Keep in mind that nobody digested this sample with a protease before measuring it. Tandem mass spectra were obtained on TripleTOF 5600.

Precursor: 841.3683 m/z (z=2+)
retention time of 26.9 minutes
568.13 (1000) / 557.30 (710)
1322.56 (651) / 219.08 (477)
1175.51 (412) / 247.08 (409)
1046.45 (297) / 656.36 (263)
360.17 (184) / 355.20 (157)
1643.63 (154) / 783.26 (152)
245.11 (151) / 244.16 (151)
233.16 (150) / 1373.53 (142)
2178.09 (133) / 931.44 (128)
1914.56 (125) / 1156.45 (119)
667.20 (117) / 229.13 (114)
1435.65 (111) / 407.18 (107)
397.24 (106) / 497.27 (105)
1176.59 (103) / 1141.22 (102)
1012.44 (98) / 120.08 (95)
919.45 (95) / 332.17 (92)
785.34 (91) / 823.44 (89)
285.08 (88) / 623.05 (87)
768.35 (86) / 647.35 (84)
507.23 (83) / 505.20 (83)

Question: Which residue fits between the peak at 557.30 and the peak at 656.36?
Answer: The interval measures 99.06 and matches valine (V), residue mass 99.07.

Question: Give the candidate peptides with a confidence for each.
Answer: {"DMIFEDCGDVPSEPK": "confident"}

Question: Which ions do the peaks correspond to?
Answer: 219.08 -> a2; 244.16 -> y2; 247.08 -> b2; 332.17 -> a3; 355.20 -> y3-H2O; 360.17 -> b3; 507.23 -> b4; 557.30 -> y5; 656.36 -> y6; 931.44 -> y9; 1046.45 -> y10; 1175.51 -> y11; 1322.56 -> y12; 1435.65 -> y13

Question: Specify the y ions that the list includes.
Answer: y2, y5, y6, y9, y10, y11, y12 and y13.

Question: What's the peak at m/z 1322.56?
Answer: m/z: 1322.56 | Ion: y12 | Description: the last 12 residues (FEDCGDVPSEPK), charge 1+

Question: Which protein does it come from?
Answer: Sodium/potassium-transporting ATPase subunit beta-1 (ATP1B1, P05026), residues 120 to 134.